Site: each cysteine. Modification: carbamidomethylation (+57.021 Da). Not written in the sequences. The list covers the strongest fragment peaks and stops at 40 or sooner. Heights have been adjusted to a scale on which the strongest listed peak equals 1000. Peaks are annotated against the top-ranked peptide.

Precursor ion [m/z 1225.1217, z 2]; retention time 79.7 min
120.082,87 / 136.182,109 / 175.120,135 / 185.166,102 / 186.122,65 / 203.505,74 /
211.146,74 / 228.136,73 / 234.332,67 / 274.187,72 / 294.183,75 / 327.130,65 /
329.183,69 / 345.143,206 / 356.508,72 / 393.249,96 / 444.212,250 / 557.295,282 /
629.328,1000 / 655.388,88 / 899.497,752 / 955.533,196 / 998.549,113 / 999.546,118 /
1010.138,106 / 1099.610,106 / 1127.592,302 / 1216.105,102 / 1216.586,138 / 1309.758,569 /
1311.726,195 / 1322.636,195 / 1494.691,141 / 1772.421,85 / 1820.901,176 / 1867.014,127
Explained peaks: Imm-F = 120.08 | y1 = 175.12 | y2 = 274.19 | internal PVP = 294.18 | y5 = 629.33 | b8 = 955.53 | b10 = 1127.59 | parent-H2O++ = 1216.11 | parent-NH3++ = 1216.59 | y12 = 1322.64 | y14 = 1494.69 | b17 = 1820.90
Proposed sequence: RPIVFLNDGDPVPEGVDPEEVR
Chance of being right: 0.60
Observed mass: 2448.229 Da

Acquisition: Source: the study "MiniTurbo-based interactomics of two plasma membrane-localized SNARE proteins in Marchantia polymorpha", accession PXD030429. The sample was sourced from Marchantia polymorpha. Digestion protease: trypsin. Measured on Q Exactive (HCD).